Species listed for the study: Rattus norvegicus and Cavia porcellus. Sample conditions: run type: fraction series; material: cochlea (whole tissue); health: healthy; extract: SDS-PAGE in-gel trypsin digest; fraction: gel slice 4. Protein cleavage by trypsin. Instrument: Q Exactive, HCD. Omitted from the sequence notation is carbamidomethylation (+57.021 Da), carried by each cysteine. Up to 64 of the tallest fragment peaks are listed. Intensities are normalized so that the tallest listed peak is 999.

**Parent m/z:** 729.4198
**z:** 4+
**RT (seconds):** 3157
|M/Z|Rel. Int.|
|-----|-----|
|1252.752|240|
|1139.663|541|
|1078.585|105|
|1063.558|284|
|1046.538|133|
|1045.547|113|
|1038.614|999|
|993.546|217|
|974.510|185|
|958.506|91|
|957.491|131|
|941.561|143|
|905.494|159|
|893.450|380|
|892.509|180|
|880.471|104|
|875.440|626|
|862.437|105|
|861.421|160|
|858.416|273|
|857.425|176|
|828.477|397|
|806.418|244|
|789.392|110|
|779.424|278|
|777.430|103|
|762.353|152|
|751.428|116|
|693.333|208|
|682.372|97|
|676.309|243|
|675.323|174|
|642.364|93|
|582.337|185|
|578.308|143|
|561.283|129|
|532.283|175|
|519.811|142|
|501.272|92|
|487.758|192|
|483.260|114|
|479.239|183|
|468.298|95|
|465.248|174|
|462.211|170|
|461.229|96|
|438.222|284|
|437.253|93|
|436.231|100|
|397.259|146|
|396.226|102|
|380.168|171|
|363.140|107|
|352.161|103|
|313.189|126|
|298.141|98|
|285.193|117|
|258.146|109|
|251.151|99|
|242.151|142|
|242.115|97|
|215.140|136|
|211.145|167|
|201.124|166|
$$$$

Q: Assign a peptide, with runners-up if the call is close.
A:
- QNHVVDISVAVSTAAGLITPIVFNAHIK - good

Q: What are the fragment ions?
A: internal IS (201.12) | internal PI (211.15) | internal IT (215.14) | internal AGL (242.15) | internal HI (251.15) | internal SVA (258.15) | internal AAGL (313.19) | b3-NH3 (363.14) | b3 (380.17) | y3 (397.26) | internal NAHI (436.23) | b8-H2O 2+ (438.22) | b4-H2O (461.23) | b4-NH3 (462.21) | y4 (468.30) | b4 (479.24) | b9-H2O 2+ (487.76) | y9 2+ (519.81) | b10 2+ (532.28) | b5-NH3 (561.28) | b5 (578.31) | y5 (582.34) | internal PIVFNA (642.36) | b6-H2O (675.32) | b6-NH3 (676.31) | b6 (693.33) | b7-NH3 (789.39) | b7 (806.42) | y7 (828.48) | b8-H2O (875.44) | b8 (893.45) | y8 (941.56) | b9-H2O (974.51) | y9 (1038.61) | b10-H2O (1045.55) | b10-NH3 (1046.54) | b10 (1063.56) | y10 (1139.66) | y11 (1252.75)

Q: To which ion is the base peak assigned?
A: The annotation at m/z 1038.614 is y9, which stands for the last 9 residues (PIVFNAHIK), charge 1+.

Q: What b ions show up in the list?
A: b3, b4, b5, b6, b7, b8 and b10.

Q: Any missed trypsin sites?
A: Missed sites: 0.